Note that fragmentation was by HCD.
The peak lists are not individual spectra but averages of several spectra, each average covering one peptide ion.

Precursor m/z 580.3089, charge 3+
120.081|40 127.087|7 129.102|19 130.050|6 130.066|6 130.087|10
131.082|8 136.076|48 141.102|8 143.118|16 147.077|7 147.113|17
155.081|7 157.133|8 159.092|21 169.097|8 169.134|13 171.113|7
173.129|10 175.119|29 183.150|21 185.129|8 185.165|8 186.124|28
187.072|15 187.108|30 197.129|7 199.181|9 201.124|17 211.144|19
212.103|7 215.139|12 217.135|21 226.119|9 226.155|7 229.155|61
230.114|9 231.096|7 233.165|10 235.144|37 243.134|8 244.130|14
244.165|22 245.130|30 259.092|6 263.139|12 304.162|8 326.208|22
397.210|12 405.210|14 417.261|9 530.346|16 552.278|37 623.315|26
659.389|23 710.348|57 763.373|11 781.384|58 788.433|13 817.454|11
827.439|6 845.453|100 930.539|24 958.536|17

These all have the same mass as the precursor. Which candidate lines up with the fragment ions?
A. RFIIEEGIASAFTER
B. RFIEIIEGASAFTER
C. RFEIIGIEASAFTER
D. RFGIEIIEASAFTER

Candidate A.

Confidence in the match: secure, 99%
Annotated peaks: immonium F at 120.08, y(1) at 175.12, internal ASA-H2O at 212.10, internal ASA at 230.11, y(2) at 304.16, y(3) at 405.21, b(3) at 417.26, b(4) at 530.35, y(4) at 552.28, y(5) at 623.32, b(5) at 659.39, y(6) at 710.35, y(7)-H2O at 763.37, y(7) at 781.38, b(6) at 788.43, a(7) at 817.45, b(7)-H2O at 827.44, b(7) at 845.45, a(8) at 930.54, b(8) at 958.54